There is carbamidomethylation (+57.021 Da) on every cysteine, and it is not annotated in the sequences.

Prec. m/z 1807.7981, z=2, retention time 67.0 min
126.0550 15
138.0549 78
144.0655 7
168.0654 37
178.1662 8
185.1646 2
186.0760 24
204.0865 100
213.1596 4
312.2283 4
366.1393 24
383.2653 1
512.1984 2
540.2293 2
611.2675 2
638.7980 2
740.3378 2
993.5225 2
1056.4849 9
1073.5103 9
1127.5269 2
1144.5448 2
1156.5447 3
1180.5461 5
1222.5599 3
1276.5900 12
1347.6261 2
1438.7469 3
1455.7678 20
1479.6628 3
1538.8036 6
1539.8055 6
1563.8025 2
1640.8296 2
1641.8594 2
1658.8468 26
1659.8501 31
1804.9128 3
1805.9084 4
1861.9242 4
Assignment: VLVAPPSEEANTTK carrying about 2159 Da of N-glycan of unsettled composition, 0.90
Assigned peaks:
126.0550 15 ?
138.0549 78 ox HexNAc fragment
144.0655 7 ox HexNAc fragment
168.0654 37 ox HexNAc-2H2O
178.1662 8 ?
185.1646 2 a2
186.0760 24 ox HexNAc-H2O
204.0865 100 ox HexNAc
213.1596 4 b2
312.2283 4 b3
366.1393 24 ox HexHexNAc
383.2653 1 b4
512.1984 2 ox HexHexNAcFuc
540.2293 2 internal PPSEE
611.2675 2 internal PPSEEA
638.7980 2 ?
740.3378 2 ?
993.5225 2 b10
1056.4849 9 y10-NH3
1073.5103 9 y10
1127.5269 2 y11-NH3
1144.5448 2 y11
1156.5447 3 ?
1180.5461 5 ?
1222.5599 3 ?
1276.5900 12 ?
1347.6261 2 ?
1438.7469 3 ?
1455.7678 20 Y0
1479.6628 3 ?
1538.8036 6 ?
1539.8055 6 ?
1563.8025 2 ?
1640.8296 2 ?
1641.8594 2 ?
1658.8468 26 Y1
1659.8501 31 Y1 M+1
1804.9128 3 Y1+Fuc
1805.9084 4 Y1+Fuc M+1
1861.9242 4 Y2

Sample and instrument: The sample: organism: Mus musculus; material: brain; treatment: untreated; extract: C18 desalting, MAX then HILIC glycopeptide enrichment. For digestion, trypsin was used. MS/MS on Orbitrap Fusion Lumos, fragmentation by HCD.